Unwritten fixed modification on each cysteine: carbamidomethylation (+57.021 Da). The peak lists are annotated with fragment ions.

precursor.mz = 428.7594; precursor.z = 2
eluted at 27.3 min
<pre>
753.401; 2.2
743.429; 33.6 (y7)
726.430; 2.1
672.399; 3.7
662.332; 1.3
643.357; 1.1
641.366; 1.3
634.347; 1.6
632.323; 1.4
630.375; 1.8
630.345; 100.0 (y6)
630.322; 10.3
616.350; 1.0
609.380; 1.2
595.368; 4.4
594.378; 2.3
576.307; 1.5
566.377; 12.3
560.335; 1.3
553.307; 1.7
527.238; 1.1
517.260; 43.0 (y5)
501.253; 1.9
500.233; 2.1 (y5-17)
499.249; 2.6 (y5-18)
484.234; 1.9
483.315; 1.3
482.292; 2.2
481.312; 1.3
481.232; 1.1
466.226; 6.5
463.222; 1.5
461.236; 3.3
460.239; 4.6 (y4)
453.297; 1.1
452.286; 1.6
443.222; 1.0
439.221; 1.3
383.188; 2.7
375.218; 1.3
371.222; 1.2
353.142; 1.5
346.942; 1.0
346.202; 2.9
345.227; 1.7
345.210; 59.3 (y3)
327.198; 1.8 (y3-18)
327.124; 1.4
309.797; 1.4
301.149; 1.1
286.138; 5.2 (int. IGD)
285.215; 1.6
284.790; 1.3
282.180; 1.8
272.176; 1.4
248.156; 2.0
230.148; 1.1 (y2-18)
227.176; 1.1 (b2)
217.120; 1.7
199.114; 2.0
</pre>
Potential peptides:
* LLIGDPTK | confident, 99%
PTMs: none
Mass error: -2.7 ppm
Share of listed intensity explained: 70%
From protein: GDP-mannose 4,6-dehydratase (gmd, A0A0H3C5Y5)
Residues: 314-321
Specificity: one end was not made by the enzyme
Order not shown by the fragments: P6-K8

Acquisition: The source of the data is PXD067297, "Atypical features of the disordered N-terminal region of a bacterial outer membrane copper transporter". Sample species: Caulobacter vibrioides NA1000. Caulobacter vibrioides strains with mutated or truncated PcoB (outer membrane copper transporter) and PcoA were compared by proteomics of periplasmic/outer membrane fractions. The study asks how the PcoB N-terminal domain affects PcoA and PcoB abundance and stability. Protease used: trypsin. Acquired on timsTOF Pro.